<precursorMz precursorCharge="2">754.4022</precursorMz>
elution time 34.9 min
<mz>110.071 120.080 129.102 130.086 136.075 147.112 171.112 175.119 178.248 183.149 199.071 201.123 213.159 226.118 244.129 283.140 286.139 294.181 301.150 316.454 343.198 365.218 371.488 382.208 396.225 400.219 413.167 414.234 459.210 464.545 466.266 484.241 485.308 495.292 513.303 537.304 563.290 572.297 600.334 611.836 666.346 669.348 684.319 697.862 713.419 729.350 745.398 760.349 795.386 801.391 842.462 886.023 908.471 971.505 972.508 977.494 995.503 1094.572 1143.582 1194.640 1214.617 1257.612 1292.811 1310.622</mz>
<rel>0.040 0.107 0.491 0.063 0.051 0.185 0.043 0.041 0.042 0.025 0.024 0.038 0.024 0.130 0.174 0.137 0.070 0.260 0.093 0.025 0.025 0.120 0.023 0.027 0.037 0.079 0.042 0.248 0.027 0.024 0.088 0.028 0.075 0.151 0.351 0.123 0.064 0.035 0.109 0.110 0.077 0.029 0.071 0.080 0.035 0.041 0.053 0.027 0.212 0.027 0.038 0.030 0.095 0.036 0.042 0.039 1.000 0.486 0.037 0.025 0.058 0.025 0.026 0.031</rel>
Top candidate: LGDKVSIEEATAFK (0.99)
Modifications: none
Theoretical neutral mass: 1506.7930 Da
Backbone bonds with an ion: 13 of 13
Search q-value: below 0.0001
Neutral mass: 1506.790 Da
What each peak is: 147.112 is y1; 294.181 is y2; 365.218 is y3; 466.266 is y4; 537.304 is y5; 666.346 is y6; 795.386 is y7; 908.471 is y8; 995.503 is y9; 1094.572 is y10; 611.836 is y11^2; 669.348 is y12^2; 697.862 is y13^2; 171.112 is b2; 286.139 is b3; 414.234 is b4; 513.303 is b5; 600.334 is b6; 713.419 is b7; 842.462 is b8; 971.505 is b9; 1143.582 is b11; 572.297 is b11^2; 1214.617 is b12; 129.102 is y1-18; 130.086 is y1-17; 977.494 is y9-18; 396.225 is b4-18; 495.292 is b5-18; 563.290 is b11-18^2; 485.308 is a5; 745.398 is prec-18^2; 201.123 is internal-SI; 244.129 is internal-DK; 301.150 is internal-GDK; 343.198 is internal-DKV; 400.219 is internal-GDKV; 459.210 is internal-SIEE; 120.080 is imm(F); 972.508 is b9 13C

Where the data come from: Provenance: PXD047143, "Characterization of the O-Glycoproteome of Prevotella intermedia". The sample is from Prevotella intermedia ATCC 25611 = DSM 20706. Digested with trypsin. Instrument: Orbitrap Fusion Lumos.